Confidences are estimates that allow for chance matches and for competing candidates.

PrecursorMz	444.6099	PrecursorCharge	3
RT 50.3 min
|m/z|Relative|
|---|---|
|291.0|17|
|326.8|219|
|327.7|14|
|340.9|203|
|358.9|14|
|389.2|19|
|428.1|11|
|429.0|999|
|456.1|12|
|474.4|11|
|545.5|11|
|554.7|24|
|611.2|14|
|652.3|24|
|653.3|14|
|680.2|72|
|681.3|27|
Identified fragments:
y6: 652.3
y6(2+): 326.8
b6: 680.2
b6(2+): 340.9
b6 13C: 681.3
Ranking: {"REVVPVPVALPR": "probable, 90%"}
Modified residues: none
Monoisotopic mass: 1330.8085 Da
Precursor error: -0.5 ppm
Matched intensity: 32%
Neutral mass: 1330.808 Da

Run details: The protease here was trypsin. The method of fragmentation was CID. Expect fragment mass errors of up to 0.5 m/z.